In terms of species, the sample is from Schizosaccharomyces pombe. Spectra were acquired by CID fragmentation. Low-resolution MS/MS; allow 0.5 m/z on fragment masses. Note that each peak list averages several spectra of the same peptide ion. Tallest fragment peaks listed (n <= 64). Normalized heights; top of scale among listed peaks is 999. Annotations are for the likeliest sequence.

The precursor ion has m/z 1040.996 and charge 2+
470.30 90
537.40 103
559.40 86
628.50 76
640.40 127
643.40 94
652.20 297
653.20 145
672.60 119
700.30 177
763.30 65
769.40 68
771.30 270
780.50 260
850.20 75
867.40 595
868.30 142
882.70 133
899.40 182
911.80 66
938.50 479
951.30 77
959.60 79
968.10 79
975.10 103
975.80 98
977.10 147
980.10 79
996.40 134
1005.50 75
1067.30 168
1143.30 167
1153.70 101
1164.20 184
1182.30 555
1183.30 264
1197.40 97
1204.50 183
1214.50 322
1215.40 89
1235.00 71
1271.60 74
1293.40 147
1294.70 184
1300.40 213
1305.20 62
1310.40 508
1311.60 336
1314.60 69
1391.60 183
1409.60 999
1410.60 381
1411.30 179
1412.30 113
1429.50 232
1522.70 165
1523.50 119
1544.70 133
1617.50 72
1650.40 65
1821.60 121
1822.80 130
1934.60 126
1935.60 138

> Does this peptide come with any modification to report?
No, there is none to report.

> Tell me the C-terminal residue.
The residue is lysine (K).

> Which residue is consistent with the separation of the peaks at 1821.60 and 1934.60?
It works out to 113.00, which fits leucine or isoleucine (L/I) (residue mass 113.08).

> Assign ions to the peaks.
y12 1409.60, y7 867.40, y10 1182.30, y11 1310.40, y8 938.50, y12+i 1410.60, y11+i 1311.60, b11 1214.50, y5 652.20, b7 771.30, y10+i 1183.30, y6 780.50, b13 1429.50, y12-H2O 1391.60, b8 899.40, y9 1067.30, b10 1143.30, y13 1522.70, y11-NH3 1293.40, y5+i 653.20, y7+i 868.30, b17+i 1935.60, b9-H2O 996.40, b14 1544.70, b17 1934.60, b16 1821.60, y13+i 1523.50, y4 537.40, b11-NH3 1197.40, b11+i 1215.40, b5 559.40, y7-NH3 850.20, y6-NH3 763.30

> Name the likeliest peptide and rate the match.
MDLAQIVQDEASQDNYLK 99%

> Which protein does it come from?
Negative regulator of ofd1 (nro1, Q9USJ7), residues 347 to 364.

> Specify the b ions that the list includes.
b5, b7, b8, b10, b11, b13, b14, b16 and b17.

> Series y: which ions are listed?
y4, y5, y6, y7, y8, y9, y10, y11, y12 and y13.

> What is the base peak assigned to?
The signal at m/z 1409.60 corresponds to y12, namely the last 12 residues (VQDEASQDNYLK), charge 1+.